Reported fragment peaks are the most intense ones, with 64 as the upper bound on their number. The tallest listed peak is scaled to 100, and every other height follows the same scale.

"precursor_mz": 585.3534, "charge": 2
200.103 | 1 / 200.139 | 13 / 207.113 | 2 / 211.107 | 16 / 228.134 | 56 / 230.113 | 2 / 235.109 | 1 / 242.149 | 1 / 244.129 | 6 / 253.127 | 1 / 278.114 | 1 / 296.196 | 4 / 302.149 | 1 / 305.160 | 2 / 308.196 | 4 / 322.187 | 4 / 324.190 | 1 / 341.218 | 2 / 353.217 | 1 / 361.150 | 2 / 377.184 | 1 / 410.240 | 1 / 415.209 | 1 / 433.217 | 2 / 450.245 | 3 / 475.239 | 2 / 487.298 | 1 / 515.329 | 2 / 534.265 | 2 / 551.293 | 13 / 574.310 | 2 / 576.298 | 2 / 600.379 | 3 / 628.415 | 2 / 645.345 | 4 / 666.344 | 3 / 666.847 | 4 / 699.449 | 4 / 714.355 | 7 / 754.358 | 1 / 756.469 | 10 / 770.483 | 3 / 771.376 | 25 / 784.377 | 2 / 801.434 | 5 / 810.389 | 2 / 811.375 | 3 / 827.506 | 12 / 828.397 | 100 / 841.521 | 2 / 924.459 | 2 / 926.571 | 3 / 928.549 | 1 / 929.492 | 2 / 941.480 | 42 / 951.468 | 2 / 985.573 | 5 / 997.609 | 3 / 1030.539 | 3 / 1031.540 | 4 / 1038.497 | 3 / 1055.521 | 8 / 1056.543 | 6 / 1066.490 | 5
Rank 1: TAAVAGAIAGVIR
Estimated probability: 90%
PTMs: none; Formula: C51H92N16O15; Monoisotopic mass: 1168.6928 Da; Precursor mass error: -0.5 ppm; Share of listed intensity explained: 9%; Backbone bonds with an ion: 7 of 12; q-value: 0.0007; Observed mass: 1168.692 Da; Order not shown by the fragments: T1-A2, A9-R13
Peak labels:
- 244.129: b3+
- 515.329: y5+
- 628.415: y6+
- 699.449: y7+
- 756.469: y8+
- 827.506: y9+
- 926.571: y10+
- 997.609: y11+

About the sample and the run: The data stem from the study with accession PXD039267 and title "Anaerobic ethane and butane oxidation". Two anaerobic bioreactor enrichments seeded with wastewater sludge were fed ethane or butane with nitrate to study nitrate-dependent oxidation of short-chain gaseous alkanes by "Ca. Alkanivorans nitratireducens". Metaproteomics was done on biomass taken in Phase 1 (nitrate reduction to nitrite and dinitrogen) and Phase 2 (nitrite reduction to ammonium and dinitrogen) of batch tests for each reactor. Sample conditions: organism: enrichment culture dominated by Candidatus Alkanivorans nitratireducens; material: enrichment culture cells; treatment: butane and nitrate; time: Phase 2 (nitrite reduction after nitrate depletion); setting: anaerobic bioreactor. Proteins were digested with trypsin. Acquisition: HCD on Q Exactive.